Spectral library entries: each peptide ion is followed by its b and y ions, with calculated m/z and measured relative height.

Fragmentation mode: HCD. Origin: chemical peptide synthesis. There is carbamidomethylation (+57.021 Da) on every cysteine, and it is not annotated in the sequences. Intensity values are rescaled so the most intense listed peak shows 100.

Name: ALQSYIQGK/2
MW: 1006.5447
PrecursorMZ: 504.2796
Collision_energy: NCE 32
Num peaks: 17
147.113 6 y1
185.128 48 b2
204.134 37 y2
304.674 5 y5^2
313.187 12 b3
332.193 48 y3
348.190 1 y6^2
400.219 2 b4
412.219 7 y7^2
445.277 33 y4
468.761 3 y8^2
563.282 1 b5
608.340 26 y5
676.366 1 b6
695.372 100 y6
823.431 60 y7
936.515 1 y8

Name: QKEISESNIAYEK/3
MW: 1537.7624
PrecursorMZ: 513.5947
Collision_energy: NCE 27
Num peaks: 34
147.113 10 y1
220.113 1 y3^2
255.632 1 y4^2
257.161 1 b2
276.155 11 y2
293.663 1 b5^2
312.174 5 y5^2
358.185 4 b6^2
386.203 4 b3
401.701 2 b7^2
412.711 3 y7^2
439.219 31 y3
458.722 7 b8^2
477.232 1 y8^2
499.287 5 b4
510.256 100 y4
515.264 3 b9^2
520.748 1 y9^2
550.783 1 b10^2
586.320 3 b5
623.340 30 y5
632.314 1 b11^2
696.836 1 b12^2
705.859 2 y12^2
715.362 4 b6
737.383 19 y6
802.394 4 b7
824.415 22 y7
916.437 13 b8
953.457 4 y8
1029.521 1 b9
1040.490 2 y9
1100.558 1 b10
1153.573 1 y10

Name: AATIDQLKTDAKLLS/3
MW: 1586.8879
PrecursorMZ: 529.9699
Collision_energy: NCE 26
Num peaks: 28
106.050 3 y1
143.081 56 b2
219.134 7 y2
244.129 16 b3
332.218 2 y3
357.213 1 b4
374.216 2 y7^2
421.243 1 b8^2
438.263 5 y8^2
460.313 2 y4
472.240 1 b5
494.806 3 y9^2
531.350 6 y5
558.835 7 y10^2
616.348 61 y11^2
646.377 2 y6
672.890 38 y12^2
685.388 1 b13^2
713.383 1 b7
723.414 100 y13^2
741.930 1 b14^2
747.425 5 y7
758.933 14 y14^2
875.520 2 y8
988.604 1 y9
1057.552 1 b10
1116.662 1 y10
1231.689 1 y11

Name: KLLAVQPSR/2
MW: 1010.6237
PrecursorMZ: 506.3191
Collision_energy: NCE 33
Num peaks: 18
175.119 8 y1
242.186 11 b2
244.135 1 y4^2
262.151 1 y2
293.669 1 y5^2
355.270 8 b3
359.204 15 y3
385.730 1 y7^2
426.307 5 b4
442.272 1 y8^2
487.262 15 y4
525.376 4 b5
586.331 27 y5
653.434 2 b6
657.368 51 y6
770.452 100 y7
837.519 1 b8
883.536 43 y8

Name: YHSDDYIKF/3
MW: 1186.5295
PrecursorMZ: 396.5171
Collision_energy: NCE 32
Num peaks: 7
166.086 100 y1
294.181 40 y2
301.130 56 b2
388.162 13 b3
407.265 13 y3
503.188 10 b4
618.215 23 b5

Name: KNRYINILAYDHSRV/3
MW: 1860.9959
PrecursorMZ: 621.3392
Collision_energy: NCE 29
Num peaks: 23
118.086 29 y1
249.643 8 y4^2
274.187 4 y2
307.156 6 y5^2
361.219 7 y3
388.688 18 y6^2
395.222 26 b6^2
424.206 19 y7^2
451.764 77 b7^2
480.749 14 y8^2
498.278 47 y4
508.306 35 b8^2
543.825 22 b9^2
594.312 6 y10^2
613.305 59 y5
682.870 7 b11^2
776.369 51 y6
789.437 23 b6
847.406 100 y7
867.458 9 y14^2
902.521 26 b7
960.490 24 y8
1015.605 6 b8

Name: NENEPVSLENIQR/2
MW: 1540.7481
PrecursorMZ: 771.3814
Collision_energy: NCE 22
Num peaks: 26
175.119 5 y1
244.093 26 b2
303.178 9 y2
358.136 9 b3
416.262 3 y3
487.178 51 b4
528.296 15 y9^2
530.305 9 y4
584.231 1 b5
592.817 3 y10^2
649.839 10 y11^2
659.347 15 y5
683.299 8 b6
714.360 3 y12^2
770.332 3 b7
772.431 9 y6
859.463 28 y7
883.416 4 b8
958.532 4 y8
1012.458 3 b9
1055.584 100 y9
1126.501 1 b10
1184.627 12 y10
1239.585 2 b11
1298.670 12 y11
1367.644 2 b12

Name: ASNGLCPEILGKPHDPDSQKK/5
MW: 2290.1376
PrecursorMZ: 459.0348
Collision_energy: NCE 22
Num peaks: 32
147.113 2 y1
159.076 4 b2
245.653 2 y4^2
273.119 1 b3
330.141 7 b4
351.177 1 y9^3
351.693 11 y6^2
409.206 1 y7^2
412.883 4 y11^3
443.225 14 b5
450.577 16 y12^3
488.272 16 y13^3
490.298 2 y4
526.262 4 y9^2
530.596 1 b15^3
531.286 2 y14^3
563.637 100 y15^3
590.309 1 y10^2
603.255 3 b6
605.325 1 y5
616.981 16 y16^3
618.820 8 y11^2
654.675 1 y17^3
673.682 2 y18^3
675.362 7 y12^2
702.378 4 y6
731.904 6 y13^2
796.426 2 y14^2
817.405 1 y7
829.351 2 b8
844.952 1 y15^2
1051.517 1 y9

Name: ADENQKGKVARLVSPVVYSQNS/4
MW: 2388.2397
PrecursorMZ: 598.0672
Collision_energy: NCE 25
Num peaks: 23
106.050 9 y1
187.071 5 b2
220.093 37 y2
316.114 1 b3
348.151 4 y3
435.183 3 y4
436.217 2 b8^2
485.751 1 b9^2
499.611 6 b14^3
531.962 25 b15^3
564.985 48 b16^3
598.007 72 b17^3
652.362 17 b18^3
681.372 18 b19^3
705.397 6 b13^2
724.059 4 b20^3
748.913 20 b14^2
762.073 3 b21^3
797.439 1 b15^2
846.973 97 b16^2
896.507 100 b17^2
978.039 14 b18^2
1021.555 5 b19^2

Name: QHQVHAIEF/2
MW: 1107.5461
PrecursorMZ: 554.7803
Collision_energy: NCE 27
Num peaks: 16
166.086 83 y1
266.125 24 b2
295.129 67 y2
315.659 16 b5^2
351.178 53 b6^2
394.183 12 b3
407.720 27 b7^2
408.213 35 y3
472.241 100 b8^2
490.751 18 y8^2
493.252 14 b4
616.309 30 y5
701.348 45 b6
814.432 50 b7
843.436 54 y7
943.474 15 b8

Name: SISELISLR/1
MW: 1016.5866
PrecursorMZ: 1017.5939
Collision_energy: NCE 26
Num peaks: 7
175.119 78 y1
375.235 18 y3
417.198 15 b4
530.282 55 b5
601.403 100 y5
643.366 26 b6
730.398 17 b7

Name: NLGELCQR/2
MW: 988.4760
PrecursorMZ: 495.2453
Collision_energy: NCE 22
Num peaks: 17
175.119 3 y1
228.134 37 b2
285.156 4 b3
288.650 1 y4^2
303.178 2 y2
353.171 1 y5^2
381.682 2 y6^2
414.198 6 b4
438.224 11 y7^2
463.208 10 y3
527.282 1 b5
576.292 16 y4
687.313 1 b6
705.335 9 y5
762.356 100 y6
815.372 1 b7
875.440 2 y7

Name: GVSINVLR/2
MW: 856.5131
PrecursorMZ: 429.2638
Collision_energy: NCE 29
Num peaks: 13
157.097 20 b2
175.119 7 y1
244.129 6 b3
251.161 1 y4^2
288.203 5 y2
307.703 1 y5^2
351.219 1 y6^2
357.213 1 b4
387.271 6 y3
501.314 54 y4
614.398 15 y5
683.409 2 b7
701.430 100 y6

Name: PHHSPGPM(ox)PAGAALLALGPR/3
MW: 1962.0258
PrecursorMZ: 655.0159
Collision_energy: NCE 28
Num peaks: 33
175.119 11 y1
235.119 14 b2
272.172 4 y2
307.146 6 b6^2
329.193 20 y3
355.672 27 b7^2
372.178 7 b3
429.190 100 b8^2
442.277 15 y4
459.210 11 b4
477.716 12 b9^2
513.235 36 b10^2
513.314 20 y5
541.745 15 b11^2
553.838 41 y12^2
556.263 5 b5
577.264 20 b12^2
612.783 30 b13^2
613.284 29 b6
626.398 30 y6
669.325 22 b14^2
725.867 11 b15^2
739.482 24 y7
752.919 17 y16^2
761.385 14 b16^2
796.435 8 y17^2
810.520 28 y8
846.438 5 b18^2
857.372 26 b8
881.557 6 y9
938.578 62 y10
1009.615 7 y11
1106.668 46 y12